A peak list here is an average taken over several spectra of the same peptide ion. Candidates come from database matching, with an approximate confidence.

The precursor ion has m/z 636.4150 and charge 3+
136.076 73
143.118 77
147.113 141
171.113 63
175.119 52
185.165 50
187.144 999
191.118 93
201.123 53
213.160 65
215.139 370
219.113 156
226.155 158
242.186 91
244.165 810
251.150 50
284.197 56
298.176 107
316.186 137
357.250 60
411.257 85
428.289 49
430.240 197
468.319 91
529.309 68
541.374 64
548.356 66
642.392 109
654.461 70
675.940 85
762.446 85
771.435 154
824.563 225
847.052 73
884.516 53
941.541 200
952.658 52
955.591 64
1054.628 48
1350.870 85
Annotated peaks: 143.118 (int. GL-CO), 147.113 (y1), 171.113 (int. GL), 187.144 (a2), 201.123 (int. SL), 215.139 (b2), 226.155 (y2-H2O), 242.186 (int. LK), 244.165 (y2), 284.197 (int. GLL), 298.176 (b3-H2O), 316.186 (b3), 357.250 (y3), 411.257 (b4-H2O), 428.289 (y4), 468.319 (y9-NH3²⁺), 541.374 (y5), 654.461 (y6), 675.940 (y13²⁺), 824.563 (y8), 847.052 (y16²⁺), 952.658 (y9), 955.591 (b9), 1350.870 (y13)
Assignment: TLTLKPTSLKGLLIALPK
ID confidence: 0.99
Calculated mass: 1906.2231 Da
Explained intensity: 73%

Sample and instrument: The biological source of the sample is Escherichia coli. Which fragmentation method? HCD.